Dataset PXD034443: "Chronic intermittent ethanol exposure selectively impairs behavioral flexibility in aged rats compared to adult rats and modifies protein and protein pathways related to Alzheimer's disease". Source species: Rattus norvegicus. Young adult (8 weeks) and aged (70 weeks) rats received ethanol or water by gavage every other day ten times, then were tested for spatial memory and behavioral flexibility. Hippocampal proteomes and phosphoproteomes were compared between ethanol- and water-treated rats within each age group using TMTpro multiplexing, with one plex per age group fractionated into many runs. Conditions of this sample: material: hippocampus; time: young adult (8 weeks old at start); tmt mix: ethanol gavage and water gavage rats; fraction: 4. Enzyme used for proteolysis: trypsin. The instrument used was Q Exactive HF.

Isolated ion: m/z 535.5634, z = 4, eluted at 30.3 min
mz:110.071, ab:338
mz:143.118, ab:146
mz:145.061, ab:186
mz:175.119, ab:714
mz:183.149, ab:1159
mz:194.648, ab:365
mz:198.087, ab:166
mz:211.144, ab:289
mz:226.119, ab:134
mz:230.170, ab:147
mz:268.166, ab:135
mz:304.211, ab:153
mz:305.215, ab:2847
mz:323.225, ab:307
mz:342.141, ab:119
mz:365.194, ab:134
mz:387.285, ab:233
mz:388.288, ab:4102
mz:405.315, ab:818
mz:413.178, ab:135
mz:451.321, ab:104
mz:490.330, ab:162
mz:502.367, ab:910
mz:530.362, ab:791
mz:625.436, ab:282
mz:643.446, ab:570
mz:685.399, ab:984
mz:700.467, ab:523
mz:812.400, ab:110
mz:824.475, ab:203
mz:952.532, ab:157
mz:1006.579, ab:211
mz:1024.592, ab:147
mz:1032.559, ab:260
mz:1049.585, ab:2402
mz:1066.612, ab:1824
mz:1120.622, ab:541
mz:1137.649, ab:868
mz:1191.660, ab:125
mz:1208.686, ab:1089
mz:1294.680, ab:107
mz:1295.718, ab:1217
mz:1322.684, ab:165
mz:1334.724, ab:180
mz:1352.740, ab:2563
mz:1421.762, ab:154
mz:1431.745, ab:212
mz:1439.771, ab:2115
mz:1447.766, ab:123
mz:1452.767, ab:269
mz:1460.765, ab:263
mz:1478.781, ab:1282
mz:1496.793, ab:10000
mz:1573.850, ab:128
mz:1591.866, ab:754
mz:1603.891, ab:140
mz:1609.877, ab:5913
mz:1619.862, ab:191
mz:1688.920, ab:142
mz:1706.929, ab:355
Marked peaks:
  175.119 y1
  685.399 y6
  1066.612 y9
  1137.649 y10
  1208.686 y11
  1295.718 y12
  1352.740 y13
  1439.771 y14
  1496.793 y15
  1609.877 y16
  1706.929 y17
  530.362 b2
  643.446 b3
  700.467 b4
  824.475 y7-17
  952.532 y8-17
  1049.585 y9-17
  1120.622 y10-17
  1191.660 y11-17
  1334.724 y13-18
  1421.762 y14-18
  1478.781 y15-18
  1591.866 y16-18
  1688.920 y17-18
  625.436 b3-18
  405.315 a1
  502.367 a2
  145.061 int GS
  183.149 int PL-28
  211.144 int PL
  226.119 int PQ
  268.166 int PLG
  305.215 intact tag
Top candidate: [TMTpro]-KPLGSGSAAPQRPIATQR
Probability: 60%
Other possibilities: K[TMTpro]PLGSGSAAPQRPIATQR, probability 35%
From protein: Microtubule-associated protein RP/EB family member 1 (Mapre1, Q66HR2) | Residues: 151-168